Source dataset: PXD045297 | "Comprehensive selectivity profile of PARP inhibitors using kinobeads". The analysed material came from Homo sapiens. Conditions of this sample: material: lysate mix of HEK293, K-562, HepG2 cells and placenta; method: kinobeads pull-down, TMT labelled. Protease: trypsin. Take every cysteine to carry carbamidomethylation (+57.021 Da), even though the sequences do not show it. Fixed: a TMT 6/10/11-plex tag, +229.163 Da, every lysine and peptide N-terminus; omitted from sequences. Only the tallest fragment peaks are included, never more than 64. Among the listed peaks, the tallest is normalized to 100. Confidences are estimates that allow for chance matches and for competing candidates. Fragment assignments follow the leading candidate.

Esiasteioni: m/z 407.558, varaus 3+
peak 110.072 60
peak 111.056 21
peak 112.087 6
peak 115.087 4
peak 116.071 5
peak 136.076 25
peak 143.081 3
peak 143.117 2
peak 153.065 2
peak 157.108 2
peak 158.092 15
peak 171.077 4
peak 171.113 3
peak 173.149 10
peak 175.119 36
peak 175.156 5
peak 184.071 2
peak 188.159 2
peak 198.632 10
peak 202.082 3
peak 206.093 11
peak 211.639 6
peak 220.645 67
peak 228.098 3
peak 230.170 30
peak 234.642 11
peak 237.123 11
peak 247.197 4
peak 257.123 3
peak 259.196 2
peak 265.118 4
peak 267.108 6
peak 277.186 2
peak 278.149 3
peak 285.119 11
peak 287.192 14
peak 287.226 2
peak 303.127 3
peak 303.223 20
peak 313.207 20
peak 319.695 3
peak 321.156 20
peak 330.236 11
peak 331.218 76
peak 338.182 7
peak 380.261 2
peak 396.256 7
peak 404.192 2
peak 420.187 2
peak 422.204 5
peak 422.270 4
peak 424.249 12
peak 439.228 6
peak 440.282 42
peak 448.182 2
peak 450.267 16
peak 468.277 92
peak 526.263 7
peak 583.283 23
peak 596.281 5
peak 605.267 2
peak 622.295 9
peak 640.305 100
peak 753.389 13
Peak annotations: 175.119 = y1; 338.182 = y2; 439.228 = y3; 526.263 = y4; 583.283 = y5; 640.305 = y6; 753.389 = y7; 331.218 = b1; 468.277 = b2; 234.642 = b2++; 319.695 = b4++; 157.108 = y1-H2O; 158.092 = y1-NH3; 321.156 = y2-NH3; 422.204 = y3-NH3; 622.295 = y6-H2O; 450.267 = b2-H2O; 303.223 = a1; 440.282 = a2; 143.117 = int LG-CO; 171.113 = int LG; 184.071 = int GGS-H2O; 202.082 = int GGS; 237.123 = int TY-CO; 265.118 = int TY; 110.072 = immonium H; 112.087 = immonium R-NH3; 136.076 = immonium Y; 230.170 = cleaved tag
Putative IDs:
  THLGGSTYR (prob. 0.99)
Elemental formula: C50[13C]4H86N15[15N]O16
Monoisotopic mass: 1219.6512 Da
Share of listed intensity explained: 70%
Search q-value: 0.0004
From protein: Acyl-CoA dehydrogenase family member 10 (ACAD10, Q6JQN1)
Organism: Homo sapiens
Peptide ends: one end was not made by the enzyme
Residues whose order the peaks leave open: none